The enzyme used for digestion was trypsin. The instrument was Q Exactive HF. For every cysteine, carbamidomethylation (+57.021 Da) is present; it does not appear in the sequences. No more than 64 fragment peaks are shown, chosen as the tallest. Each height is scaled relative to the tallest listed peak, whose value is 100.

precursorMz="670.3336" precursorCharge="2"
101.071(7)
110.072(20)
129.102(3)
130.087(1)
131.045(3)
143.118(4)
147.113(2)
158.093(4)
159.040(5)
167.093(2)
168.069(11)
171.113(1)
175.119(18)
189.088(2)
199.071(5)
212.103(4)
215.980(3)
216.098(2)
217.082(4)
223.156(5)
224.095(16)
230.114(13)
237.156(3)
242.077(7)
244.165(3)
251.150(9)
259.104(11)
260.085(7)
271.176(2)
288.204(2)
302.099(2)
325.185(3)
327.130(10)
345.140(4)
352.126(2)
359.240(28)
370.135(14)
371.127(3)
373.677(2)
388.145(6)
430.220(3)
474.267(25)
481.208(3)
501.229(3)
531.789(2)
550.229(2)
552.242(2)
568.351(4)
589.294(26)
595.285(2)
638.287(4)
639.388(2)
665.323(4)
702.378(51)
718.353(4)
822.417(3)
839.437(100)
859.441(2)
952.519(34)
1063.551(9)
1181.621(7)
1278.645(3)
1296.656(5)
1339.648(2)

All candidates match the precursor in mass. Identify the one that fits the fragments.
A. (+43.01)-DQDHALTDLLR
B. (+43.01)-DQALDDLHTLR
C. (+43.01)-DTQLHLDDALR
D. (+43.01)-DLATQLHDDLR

C. Matched b and y ions: 4 for A, 5 for B, 14 for C and 5 for D.

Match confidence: highly likely, 90%
Peak annotations: {"y_7+": 839.44, "y_6+": 702.38, "y_8+": 952.52, "y_3+": 359.24, "y_5+": 589.29, "y_4+": 474.27, "Imm-H": 110.07, "y_1+": 175.12, "b_3-H2O+": 370.14, "int TQ": 230.11, "y_9-NH3+": 1063.55, "int LH": 251.15, "Imm-Q": 101.07, "b_2+": 260.09, "b_2-H2O+": 242.08, "y_10+": 1181.62, "b_3+": 388.15, "int LH-CO": 223.16, "b_1+": 159.04, "b_5+": 638.29, "y_1-NH3+": 158.09, "int TQ-H2O": 212.10, "b_4+": 501.23, "y_7-NH3+": 822.42, "a_1+": 131.05, "int DDA": 302.10, "y_2-NH3+": 271.18, "y_2+": 288.20, "y_9-H2O++": 531.79}